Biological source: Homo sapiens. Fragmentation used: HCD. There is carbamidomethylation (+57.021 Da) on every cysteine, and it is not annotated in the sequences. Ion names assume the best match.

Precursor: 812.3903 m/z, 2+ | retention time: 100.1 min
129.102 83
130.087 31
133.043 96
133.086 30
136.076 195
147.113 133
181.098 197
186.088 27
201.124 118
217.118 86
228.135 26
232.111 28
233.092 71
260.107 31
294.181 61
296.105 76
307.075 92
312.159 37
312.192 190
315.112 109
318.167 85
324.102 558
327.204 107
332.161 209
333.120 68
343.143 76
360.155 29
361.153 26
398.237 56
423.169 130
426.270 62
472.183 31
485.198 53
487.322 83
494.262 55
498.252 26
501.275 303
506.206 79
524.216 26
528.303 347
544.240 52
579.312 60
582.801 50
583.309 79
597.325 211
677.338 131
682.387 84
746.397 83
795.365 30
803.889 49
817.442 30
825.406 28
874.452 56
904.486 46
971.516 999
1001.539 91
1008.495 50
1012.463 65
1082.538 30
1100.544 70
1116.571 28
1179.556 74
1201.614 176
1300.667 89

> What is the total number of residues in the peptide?
It has 16 residues.

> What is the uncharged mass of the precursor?
1622.766 Da, where the mass equals 2 times (m/z − 1.00728).

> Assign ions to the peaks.
147.11 -> y1, 487.32 -> y5, 746.40 -> y8, 817.44 -> y9, 874.45 -> y10, 971.52 -> y11, 1100.54 -> y12, 1201.61 -> y13, 1300.67 -> y14, 324.10 -> b2, 423.17 -> b3, 524.22 -> b4, 129.10 -> y1-H2O, 130.09 -> y1-NH3, 1082.54 -> y12-H2O, 506.21 -> b4-H2O, 296.11 -> a2, 803.89 -> prec-NH3^2, 186.09 -> int(GAG), 201.12 -> int(VT), 228.14 -> int(VAG), 232.11 -> int(CV-CO), 260.11 -> int(CV), 343.14 -> int(CVT-H2O), 361.15 -> int(CVT), 485.20 -> int(PGAGSD), 133.04 -> imm(C(cam)), 136.08 -> imm(Y)

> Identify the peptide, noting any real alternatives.
YCVTEPGAGSDVAGIK
Posterior probability: 99%